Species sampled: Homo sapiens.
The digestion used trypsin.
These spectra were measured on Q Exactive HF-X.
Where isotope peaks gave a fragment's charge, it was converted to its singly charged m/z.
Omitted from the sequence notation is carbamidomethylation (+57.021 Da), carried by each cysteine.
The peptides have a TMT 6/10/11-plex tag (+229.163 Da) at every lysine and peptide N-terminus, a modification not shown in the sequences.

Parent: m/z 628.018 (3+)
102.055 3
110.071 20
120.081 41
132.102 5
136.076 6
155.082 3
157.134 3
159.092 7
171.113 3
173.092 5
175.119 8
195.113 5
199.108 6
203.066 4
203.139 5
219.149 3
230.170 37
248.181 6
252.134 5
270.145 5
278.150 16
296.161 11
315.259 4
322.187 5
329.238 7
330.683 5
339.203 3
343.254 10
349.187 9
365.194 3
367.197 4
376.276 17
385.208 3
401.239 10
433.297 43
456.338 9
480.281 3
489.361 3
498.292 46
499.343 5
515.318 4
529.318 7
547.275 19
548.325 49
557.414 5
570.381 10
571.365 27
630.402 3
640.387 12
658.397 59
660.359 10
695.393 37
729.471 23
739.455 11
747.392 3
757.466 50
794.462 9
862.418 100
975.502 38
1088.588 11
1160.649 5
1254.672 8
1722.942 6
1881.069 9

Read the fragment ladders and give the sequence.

The 3+ precursor at m/z 628.018 corresponds to a neutral mass of 1881.032 Da.

From a start of water plus a proton (19.018), the y ions read from the C-terminal end:
y1 376.276: +357.258 = K(+229.16)
y2 433.297: +57.021 = G
y3 548.325: +115.028 = tentatively D
y4 695.393: +147.068 = F
y5 794.462: +99.069 = V
Whole peptide (MH+) minus the last y ion: 1087.58 = a gap (residues unknown)

The b series is read from the N-terminus and starts from a proton (1.007):
b(n) 547.275: +546.268 = possibly M + W, after taking off the terminal +229.16 (order not shown)
b(n) 660.359: +113.084 = L/I
b(n) 747.392: +87.033 = S
b(n) 862.418: +115.026 = D
b(n) 975.502: +113.084 = L/I
b(n) 1088.588: +113.086 = L/I

What the steps support is <546.268>LSDLLVF<115.028>GK; they leave the rest open. L stands for leucine or isoleucine, which have the same mass.

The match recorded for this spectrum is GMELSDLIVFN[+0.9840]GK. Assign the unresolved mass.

- [+229.1629]-GME: calculated 546.267, observed 546.268
- N[+0.9840]: calculated 115.027, observed 115.028
Total: 1881.032 Da calculated, 1881.032 Da from the precursor.

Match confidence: very strong
Assigned peaks:
ion	m/z
y1	376.276
y2	433.297
y3	548.325
y4	695.393
y5	794.462
b3	547.275
b4	660.359
b5	747.392
b6	862.418
b7	975.502
b8	1088.588
internal-SD	203.066
E immonium	102.055
F immonium	120.081
intact tag	230.170